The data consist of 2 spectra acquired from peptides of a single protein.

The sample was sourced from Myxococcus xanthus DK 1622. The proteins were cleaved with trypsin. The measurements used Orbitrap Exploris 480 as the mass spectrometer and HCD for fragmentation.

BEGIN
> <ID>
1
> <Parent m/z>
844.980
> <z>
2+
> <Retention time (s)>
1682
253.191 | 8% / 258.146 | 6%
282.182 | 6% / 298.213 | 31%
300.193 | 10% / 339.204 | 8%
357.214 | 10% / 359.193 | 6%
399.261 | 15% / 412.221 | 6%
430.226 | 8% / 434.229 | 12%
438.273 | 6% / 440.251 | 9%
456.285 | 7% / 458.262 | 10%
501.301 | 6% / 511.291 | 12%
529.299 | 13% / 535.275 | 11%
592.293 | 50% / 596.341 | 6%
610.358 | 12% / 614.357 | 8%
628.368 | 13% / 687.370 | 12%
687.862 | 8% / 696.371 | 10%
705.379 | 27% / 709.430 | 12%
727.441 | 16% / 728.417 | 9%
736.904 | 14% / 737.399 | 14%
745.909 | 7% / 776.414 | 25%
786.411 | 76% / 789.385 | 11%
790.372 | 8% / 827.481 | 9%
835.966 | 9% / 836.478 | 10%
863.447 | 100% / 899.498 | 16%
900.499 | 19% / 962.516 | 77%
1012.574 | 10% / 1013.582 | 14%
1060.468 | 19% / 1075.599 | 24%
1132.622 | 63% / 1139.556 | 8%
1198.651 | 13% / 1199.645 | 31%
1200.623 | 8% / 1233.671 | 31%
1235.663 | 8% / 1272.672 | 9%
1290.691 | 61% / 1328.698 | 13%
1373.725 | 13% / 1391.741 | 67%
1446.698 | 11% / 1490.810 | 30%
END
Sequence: VVVTGTGLVSALGTGTEK (fairly confident, 90%)
Peak annotations: y(2)-H2O (258.146), internal-VVT-H2O (282.182), b(3) (298.213), internal-VVT (300.193), internal-VVTG (357.214), y(3)-H2O (359.193), b(4) (399.261), y(4) (434.229), b(5)-H2O (438.273), b(5) (456.285), y(11)-H2O(2+) (529.299), y(5) (535.275), y(6) (592.293), b(7)-H2O (596.341), b(7) (614.357), y(7)-H2O (687.370), y(15)-NH3(2+) (687.862), y(15)(2+) (696.371), y(7) (705.379), b(8)-H2O (709.430), b(8) (727.441), y(16)-H2O(2+) (736.904), y(16)-NH3(2+) (737.399), y(16)(2+) (745.909), y(8) (776.414), precursor-H2O(2+) (835.966), y(9) (863.447), y(10) (962.516), y(11) (1075.599), y(12) (1132.622), y(13) (1233.671), y(14)-H2O (1272.672), y(14) (1290.691), y(15)-H2O (1373.725), y(15) (1391.741), y(16) (1490.810)

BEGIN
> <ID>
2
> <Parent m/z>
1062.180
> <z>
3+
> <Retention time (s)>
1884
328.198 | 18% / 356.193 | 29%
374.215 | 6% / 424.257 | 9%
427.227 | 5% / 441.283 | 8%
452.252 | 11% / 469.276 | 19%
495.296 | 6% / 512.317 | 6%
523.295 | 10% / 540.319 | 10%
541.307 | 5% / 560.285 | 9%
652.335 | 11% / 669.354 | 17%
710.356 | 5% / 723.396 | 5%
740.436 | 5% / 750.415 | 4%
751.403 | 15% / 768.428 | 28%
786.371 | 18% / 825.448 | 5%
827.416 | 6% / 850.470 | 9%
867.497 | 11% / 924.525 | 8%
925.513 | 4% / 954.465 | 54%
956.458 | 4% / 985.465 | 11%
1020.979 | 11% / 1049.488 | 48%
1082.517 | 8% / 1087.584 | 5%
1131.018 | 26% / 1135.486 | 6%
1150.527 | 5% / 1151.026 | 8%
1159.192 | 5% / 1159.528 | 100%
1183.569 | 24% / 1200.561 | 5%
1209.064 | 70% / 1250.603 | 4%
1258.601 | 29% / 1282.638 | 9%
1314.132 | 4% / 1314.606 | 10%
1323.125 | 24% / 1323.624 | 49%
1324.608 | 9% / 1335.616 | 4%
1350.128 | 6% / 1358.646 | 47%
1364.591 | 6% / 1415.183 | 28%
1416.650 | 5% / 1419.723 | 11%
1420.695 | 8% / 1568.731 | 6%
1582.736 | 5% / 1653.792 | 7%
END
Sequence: GANILAEVVGYGANSDAYHVTQPAPEGEGAAR (confident, 99%)
Peak annotations: a(4) (328.198), b(4) (356.193), y(4) (374.215), a(5) (441.283), b(5)-NH3 (452.252), b(5) (469.276), b(6)-NH3 (523.295), b(6) (540.319), y(6) (560.285), b(7)-NH3 (652.335), b(7) (669.354), y(14)(2+) (710.356), a(8) (740.436), b(8)-H2O (750.415), b(8)-NH3 (751.403), b(8) (768.428), y(8) (786.371), y(16)(2+) (827.416), b(9)-NH3 (850.470), b(9) (867.497), b(10) (924.525), y(10) (954.465), y(19)(2+) (985.465), y(20)(2+) (1020.979), y(21)(2+) (1049.488), y(11) (1082.517), b(11) (1087.584), y(22)(2+) (1131.018), y(23)-H2O(2+) (1150.527), y(23)-NH3(2+) (1151.026), y(23)(2+) (1159.528), y(12) (1183.569), y(24)-NH3(2+) (1200.561), y(24)(2+) (1209.064), y(25)(2+) (1258.601), y(13) (1282.638), y(26)-H2O(2+) (1314.132), y(26)-NH3(2+) (1314.606), y(26)(2+) (1323.125), y(26)(2+)+i (1323.624), y(27)-NH3(2+) (1350.128), y(27)(2+) (1358.646), y(28)(2+) (1415.183), y(14) (1419.723), y(15) (1582.736), y(16) (1653.792)

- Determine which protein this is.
  3-oxoacyl-[acyl-carrier-protein] synthase 2 (fabF, Q1D343).

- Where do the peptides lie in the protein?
  VVVTGTGLVSALGTGTEK (6-23), GANILAEVVGYGANSDAYHVTQPAPEGEGAAR (256-287).

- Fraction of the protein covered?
  The covered part amounts to 50 of 417 residues (12%).